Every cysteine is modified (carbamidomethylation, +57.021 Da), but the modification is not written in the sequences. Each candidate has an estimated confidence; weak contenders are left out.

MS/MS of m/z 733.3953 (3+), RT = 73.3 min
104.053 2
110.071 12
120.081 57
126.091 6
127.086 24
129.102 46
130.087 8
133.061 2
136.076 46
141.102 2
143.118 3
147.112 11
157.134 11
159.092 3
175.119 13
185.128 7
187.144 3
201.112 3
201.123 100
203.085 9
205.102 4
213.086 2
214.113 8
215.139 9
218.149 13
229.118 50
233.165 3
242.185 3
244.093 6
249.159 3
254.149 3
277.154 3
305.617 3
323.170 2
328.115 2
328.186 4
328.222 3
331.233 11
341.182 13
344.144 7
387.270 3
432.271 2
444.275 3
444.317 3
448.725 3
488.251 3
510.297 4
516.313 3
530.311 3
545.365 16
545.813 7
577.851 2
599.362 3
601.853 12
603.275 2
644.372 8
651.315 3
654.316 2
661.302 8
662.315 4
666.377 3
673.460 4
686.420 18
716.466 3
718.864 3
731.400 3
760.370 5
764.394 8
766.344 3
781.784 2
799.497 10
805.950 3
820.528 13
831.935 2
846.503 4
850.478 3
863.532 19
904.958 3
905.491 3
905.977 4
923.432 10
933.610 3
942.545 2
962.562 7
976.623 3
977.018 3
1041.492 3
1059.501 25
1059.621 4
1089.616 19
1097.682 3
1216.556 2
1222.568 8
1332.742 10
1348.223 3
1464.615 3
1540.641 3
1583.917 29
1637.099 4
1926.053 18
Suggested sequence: DIVEDPDKFYIFK[+43.0058]TILAK
Match confidence: 0.90
Other candidates: none close
Modifications: carbamylation on K13
Formula: C104H160N22O30
Monoisotopic mass: 2197.1671 Da
Precursor error: -1.4 ppm
Taxon: Mus musculus
Measured neutral mass: 2197.164 Da
Order not shown by the fragments: D1-I2, E4-F9
Fragment assignments: Imm-F = 120.081, y1-H2O = 129.102, y1-NH3 = 130.087, Imm-Y = 136.076, y1 = 147.112, int(LA-CO) = 157.134, int(LA) = 185.128, int(TI-CO) = 187.144, a2 = 201.123, int(DP) = 213.086, int(TI) = 215.139, y2 = 218.149, b2 = 229.118, int(YI-CO) = 249.159, int(YI) = 277.154, int(DPD) = 328.115, b3 = 328.186, int(TIL) = 328.222, y3 = 331.233, int(PDK) = 341.182, int(VED) = 344.144, y7 2+ = 432.271, y4 = 444.317, int(PDKF) = 488.251, y5 = 545.365, b10-NH3 2+ = 603.275, int(PDKFY) = 651.315, y6 = 716.466, int(PDKFYI) = 764.394, y7-NH3 = 846.503, y7 = 863.532, y8 = 976.623, y16-NH3 2+ = 977.018, b9-H2O = 1041.492, b9 = 1059.501, b10 = 1222.568

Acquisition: Sample origin: Mus musculus. Muscle protein reduced (DTT), alkylated (IAA), trypsin-digested; acetyl-lysine peptides enriched with PTMScan immunoaffinity beads, C18 cleanup; one-hour gradient on Q Exactive HF, technical duplicates. Recorded for this sample: genotype: PABPN1 knockdown (shRNA); extract: acetyl-lysine peptide enrichment. Proteins were cut into peptides with trypsin.